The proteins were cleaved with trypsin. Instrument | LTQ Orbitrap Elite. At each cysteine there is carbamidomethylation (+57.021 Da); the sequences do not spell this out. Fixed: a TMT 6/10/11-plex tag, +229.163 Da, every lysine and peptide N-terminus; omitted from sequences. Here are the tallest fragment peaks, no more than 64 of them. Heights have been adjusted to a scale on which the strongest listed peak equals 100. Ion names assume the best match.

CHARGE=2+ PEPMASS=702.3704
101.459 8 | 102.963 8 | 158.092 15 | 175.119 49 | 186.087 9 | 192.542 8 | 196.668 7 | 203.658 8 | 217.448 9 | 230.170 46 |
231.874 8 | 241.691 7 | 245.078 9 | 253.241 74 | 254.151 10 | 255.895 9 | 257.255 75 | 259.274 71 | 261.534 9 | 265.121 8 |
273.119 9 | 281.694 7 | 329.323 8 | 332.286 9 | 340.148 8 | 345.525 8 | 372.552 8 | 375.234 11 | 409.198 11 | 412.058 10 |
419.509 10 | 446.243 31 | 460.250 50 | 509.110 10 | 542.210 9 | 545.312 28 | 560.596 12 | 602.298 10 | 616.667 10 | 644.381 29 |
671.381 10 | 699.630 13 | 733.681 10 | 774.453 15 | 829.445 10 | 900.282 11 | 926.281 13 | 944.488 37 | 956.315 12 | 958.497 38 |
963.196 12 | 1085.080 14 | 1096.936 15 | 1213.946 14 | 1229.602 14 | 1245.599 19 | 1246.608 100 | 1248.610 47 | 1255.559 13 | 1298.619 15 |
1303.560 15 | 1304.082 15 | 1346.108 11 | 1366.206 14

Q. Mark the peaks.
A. [(175.119, "y1 +R"), (460.250, "y4 +LGD"), (958.497, "y9"), (446.243, "b2 +TD"), (545.312, "b3 +V"), (644.381, "b4 +V"), (944.488, "b7 +AND"), (158.092, "y1-NH3"), (273.119, "y2-NH3"), (230.170, "tag ion")]

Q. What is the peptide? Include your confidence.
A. TDVVANDLGDR - 98%